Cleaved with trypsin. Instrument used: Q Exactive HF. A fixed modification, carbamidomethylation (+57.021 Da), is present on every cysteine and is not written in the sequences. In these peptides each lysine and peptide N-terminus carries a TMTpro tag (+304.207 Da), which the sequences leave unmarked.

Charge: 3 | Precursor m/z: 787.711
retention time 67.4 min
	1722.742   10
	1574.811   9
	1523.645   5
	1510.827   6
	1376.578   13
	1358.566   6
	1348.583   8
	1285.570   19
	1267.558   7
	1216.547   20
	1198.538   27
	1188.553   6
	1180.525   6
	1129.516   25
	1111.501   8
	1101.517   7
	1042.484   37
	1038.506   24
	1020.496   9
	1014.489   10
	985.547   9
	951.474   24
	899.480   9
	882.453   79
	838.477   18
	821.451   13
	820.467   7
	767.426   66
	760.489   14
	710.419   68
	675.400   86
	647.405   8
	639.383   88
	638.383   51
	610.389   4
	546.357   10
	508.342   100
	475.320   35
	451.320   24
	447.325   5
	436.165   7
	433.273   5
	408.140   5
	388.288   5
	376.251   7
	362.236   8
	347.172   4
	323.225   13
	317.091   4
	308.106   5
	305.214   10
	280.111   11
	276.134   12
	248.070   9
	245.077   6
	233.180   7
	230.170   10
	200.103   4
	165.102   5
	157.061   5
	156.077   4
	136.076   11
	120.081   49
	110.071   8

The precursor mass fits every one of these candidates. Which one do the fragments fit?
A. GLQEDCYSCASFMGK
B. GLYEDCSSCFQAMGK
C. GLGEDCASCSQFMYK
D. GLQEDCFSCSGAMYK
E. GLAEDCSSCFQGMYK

The peptide is GLYEDCSSCFQAMGK (B). Per candidate, the matched b and y ions number 6 for A, 17 for B, 3 for C, 3 for D and 5 for E.

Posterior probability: 99%
Fragment ions: 120.081 imm(F) | 136.076 imm(Y) | 200.103 QA internal | 245.077 ED internal | 248.070 CS internal | 276.134 FQ internal | 280.111 CF-CO internal | 305.214 cleaved tag | 308.106 CF internal | 347.172 FQA internal | 362.236 b1 | 408.140 YED internal | 436.165 CFQ internal | 447.325 a2 | 451.320 y1 | 475.320 b2 | 508.342 y2 | 610.389 a3 | 638.383 b3 | 639.383 y3 | 710.419 y4 | 767.426 b4 | 821.451 y5-NH3 | 838.477 y5 | 882.453 b5 | 985.547 y6 | 1014.489 a6 | 1042.484 b6 | 1101.517 a7 | 1111.501 b7-H2O | 1129.516 b7 | 1188.553 a8 | 1198.538 b8-H2O | 1216.547 b8 | 1348.583 a9 | 1358.566 b9-H2O | 1376.578 b9 | 1523.645 b10 | 1722.742 b12